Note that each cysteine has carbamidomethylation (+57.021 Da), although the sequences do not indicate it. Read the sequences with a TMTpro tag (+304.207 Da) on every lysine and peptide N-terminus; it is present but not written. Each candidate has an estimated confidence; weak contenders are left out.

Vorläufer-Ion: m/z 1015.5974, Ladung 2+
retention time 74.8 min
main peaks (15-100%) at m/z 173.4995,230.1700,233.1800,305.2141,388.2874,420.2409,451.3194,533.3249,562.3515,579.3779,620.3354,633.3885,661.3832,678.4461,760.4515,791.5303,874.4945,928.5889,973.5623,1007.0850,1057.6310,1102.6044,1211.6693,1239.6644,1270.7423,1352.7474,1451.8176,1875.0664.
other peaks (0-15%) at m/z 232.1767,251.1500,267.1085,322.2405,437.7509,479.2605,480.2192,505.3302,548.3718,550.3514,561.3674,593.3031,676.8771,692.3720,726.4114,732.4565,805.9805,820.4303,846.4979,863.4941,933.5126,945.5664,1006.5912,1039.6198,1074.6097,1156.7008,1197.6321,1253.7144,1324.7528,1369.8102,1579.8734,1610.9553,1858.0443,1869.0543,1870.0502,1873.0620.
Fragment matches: 451.3194: y1+ +K | 579.3779: y2+ +Q | 678.4461: y3+ +V | 791.5303: y4+ +L | 928.5889: y5+ +H | 1057.6310: y6+ +E | 1156.7008: y7+ +V | 1270.7423: y8+ +N | 1369.8102: y9+ +V | 1610.9553: y11+ +LQ | 805.9805: y11++ | 420.2409: b1+ +D | 533.3249: b2+ +L | 661.3832: b3+ +Q | 760.4515: b4+ +V | 874.4945: b5+ +N | 973.5623: b6+ +V | 1102.6044: b7+ +E | 1239.6644: b8+ +H | 620.3354: b8++ | 1352.7474: b9+ +L | 676.8771: b9++ | 1451.8176: b10+ +V | 726.4114: b10++ | 1579.8734: b11+ +Q | 561.3674: y2-H2O+ | 562.3515: y2-NH3+ | 1039.6198: y6-H2O+ | 1253.7144: y8-NH3+ | 505.3302: a2+ | 633.3885: a3+ | 732.4565: a4+ | 846.4979: a5+ | 945.5664: a6+ | 1074.6097: a7+ | 1211.6693: a8+ | 1324.7528: a9+ | 1006.5912: prec-H2O++ | 1007.0850: prec-NH3++ | 251.1500: internal HL | 267.1085: internal EH | 479.2605: internal VEHL | 480.2192: internal NVEH | 305.2141: whole tag
Rank 1: DLQVNVEHLVQK
Probability correct: 0.99
Modifications: only the fixed ones
Chemical formula: C78[13C]14H154N20[15N]4O26
Calculated monoisotopic mass: 2029.1817 Da
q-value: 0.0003

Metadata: Source organism: Rattus norvegicus. Sample details: material: whole brain. Enzyme used for proteolysis: trypsin. Setup: Orbitrap Fusion, HCD.